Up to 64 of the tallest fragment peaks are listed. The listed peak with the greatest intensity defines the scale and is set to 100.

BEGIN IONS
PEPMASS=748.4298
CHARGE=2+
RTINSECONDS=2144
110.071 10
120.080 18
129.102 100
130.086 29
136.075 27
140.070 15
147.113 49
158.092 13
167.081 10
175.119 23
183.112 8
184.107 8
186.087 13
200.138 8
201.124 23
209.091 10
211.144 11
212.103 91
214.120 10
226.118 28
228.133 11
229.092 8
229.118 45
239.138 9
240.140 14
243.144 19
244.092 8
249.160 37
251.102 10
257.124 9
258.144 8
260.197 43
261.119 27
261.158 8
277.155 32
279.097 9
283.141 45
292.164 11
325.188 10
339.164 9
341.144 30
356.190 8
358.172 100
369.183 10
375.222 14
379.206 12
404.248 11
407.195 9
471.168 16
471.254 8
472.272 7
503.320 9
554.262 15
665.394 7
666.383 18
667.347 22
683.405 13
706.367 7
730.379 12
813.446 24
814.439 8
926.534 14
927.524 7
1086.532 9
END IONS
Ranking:
1. LDVNKIFYKDIK - 0.99
Elemental formula: C71H114N16O19
Theoretical neutral mass: 1494.8446 Da
Share of listed intensity explained: 36%
Neutral mass: 1494.845 Da
Peaks accounted for: {"y1": 147.11, "y2": 260.20, "y3": 375.22, "y4": 503.32, "y5": 666.38, "y6": 813.45, "y7": 926.53, "b2": 229.12, "b6": 683.41, "y1-18": 129.10, "y1-17": 130.09, "b6-18": 665.39, "a2": 201.12, "internal YKD": 407.20, "internal FYKD": 554.26, "immonium F": 120.08, "immonium Y": 136.08}

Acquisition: Recorded for this sample: run type: standard. Which fragmentation method? HCD. Source: synthetic peptides.